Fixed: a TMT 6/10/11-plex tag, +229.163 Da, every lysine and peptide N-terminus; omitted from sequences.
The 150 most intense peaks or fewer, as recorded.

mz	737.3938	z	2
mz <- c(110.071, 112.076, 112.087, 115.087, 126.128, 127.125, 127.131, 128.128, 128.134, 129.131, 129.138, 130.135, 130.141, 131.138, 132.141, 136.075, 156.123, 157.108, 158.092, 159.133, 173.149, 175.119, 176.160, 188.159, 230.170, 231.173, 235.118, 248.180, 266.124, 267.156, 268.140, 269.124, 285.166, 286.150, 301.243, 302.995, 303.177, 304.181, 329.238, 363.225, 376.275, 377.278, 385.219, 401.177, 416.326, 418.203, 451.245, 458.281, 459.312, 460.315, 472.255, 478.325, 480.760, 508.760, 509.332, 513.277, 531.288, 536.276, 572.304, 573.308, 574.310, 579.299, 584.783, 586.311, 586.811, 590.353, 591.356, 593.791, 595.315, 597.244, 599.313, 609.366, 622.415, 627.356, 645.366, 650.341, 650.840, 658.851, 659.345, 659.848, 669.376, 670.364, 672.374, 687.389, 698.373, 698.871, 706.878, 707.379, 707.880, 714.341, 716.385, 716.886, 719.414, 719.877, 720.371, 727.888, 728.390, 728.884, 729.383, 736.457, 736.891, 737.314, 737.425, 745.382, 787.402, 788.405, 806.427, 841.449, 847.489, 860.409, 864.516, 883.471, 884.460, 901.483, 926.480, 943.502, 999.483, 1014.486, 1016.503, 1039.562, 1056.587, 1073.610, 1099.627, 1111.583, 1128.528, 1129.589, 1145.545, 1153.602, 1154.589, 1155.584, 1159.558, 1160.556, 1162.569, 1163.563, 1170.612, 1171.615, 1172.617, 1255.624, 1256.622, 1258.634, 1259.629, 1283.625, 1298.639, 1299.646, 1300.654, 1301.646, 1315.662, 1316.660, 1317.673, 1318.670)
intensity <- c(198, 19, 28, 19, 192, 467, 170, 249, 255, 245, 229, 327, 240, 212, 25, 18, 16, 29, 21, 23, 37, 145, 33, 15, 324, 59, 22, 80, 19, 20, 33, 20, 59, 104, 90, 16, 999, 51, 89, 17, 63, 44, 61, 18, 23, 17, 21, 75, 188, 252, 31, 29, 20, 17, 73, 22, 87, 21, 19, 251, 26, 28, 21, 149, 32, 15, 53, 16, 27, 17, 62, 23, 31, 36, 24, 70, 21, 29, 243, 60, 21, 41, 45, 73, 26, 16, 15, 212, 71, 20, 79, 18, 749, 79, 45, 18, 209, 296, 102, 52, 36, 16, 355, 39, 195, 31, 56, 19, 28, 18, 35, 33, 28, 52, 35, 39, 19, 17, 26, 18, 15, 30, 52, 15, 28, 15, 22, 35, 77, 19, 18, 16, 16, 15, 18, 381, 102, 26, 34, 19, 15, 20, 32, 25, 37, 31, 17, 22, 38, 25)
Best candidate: VEDVDRLDQR, confident
Modifications: only the fixed ones
Formula: C58[13C]4H105N18[15N]O22
Mass error: -3.8 ppm
Intensity explained: 62%
Cleavages seen: 9 of 9
Assignments: 175.119 = y1; 303.177 = y2; 418.203 = y3; 531.288 = y4; 687.389 = y5; 901.483 = y7; 451.245 = y7^2; 1016.503 = y8; 508.760 = y8^2; 1145.545 = y9; 329.238 = b1; 458.281 = b2; 573.308 = b3; 672.374 = b4; 787.402 = b5; 943.502 = b6; 472.255 = b6^2; 1056.587 = b7; 1171.615 = b8; 586.311 = b8^2; 650.341 = b9^2; 157.108 = y1-H2O; 158.092 = y1-NH3; 285.166 = y2-H2O; 286.150 = y2-NH3; 401.177 = y3-NH3; 513.277 = y4-H2O; 669.376 = y5-H2O; 670.364 = y5-NH3; 883.471 = y7-H2O; 884.460 = y7-NH3; 999.483 = y8-NH3; 1128.528 = y9-NH3; 926.480 = b6-NH3; 1039.562 = b7-NH3; 1153.602 = b8-H2O; 1154.589 = b8-NH3; 301.243 = a1; 728.390 = prec-H2O^2; 728.884 = prec-NH3^2; 385.219 = internal-DRL; 112.087 = Imm-R-NH3; 230.170 = intact tag; 126.128 = reporter ion; 127.125 = reporter ion; 127.131 = reporter ion; 128.128 = reporter ion; 128.134 = reporter ion; 129.131 = reporter ion; 129.138 = reporter ion; 130.135 = reporter ion; 130.141 = reporter ion; 131.138 = reporter ion; 132.141 = reporter ion isotope; 231.173 = intact tag isotope; 304.181 = y2 isotope; 574.310 = b3 isotope; 586.811 = b8^2 isotope; 650.840 = b9^2 isotope; 729.383 = prec-NH3^2 isotope; 788.405 = b5 isotope; 1155.584 = b8-NH3 isotope; 1172.617 = b8 isotope

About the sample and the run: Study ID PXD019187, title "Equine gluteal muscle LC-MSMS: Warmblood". Material from Equus caballus was analysed. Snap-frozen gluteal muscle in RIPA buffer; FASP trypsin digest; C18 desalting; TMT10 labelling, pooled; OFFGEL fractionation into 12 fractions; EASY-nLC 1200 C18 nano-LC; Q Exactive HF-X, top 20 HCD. Sample details: strain: Warmblood; material: gluteus medius muscle; mixed groups: myofibrillar myopathy and control horses in one TMT10 set; extract: RIPA buffer protein extract, tryptic peptides. The enzyme used for digestion was trypsin.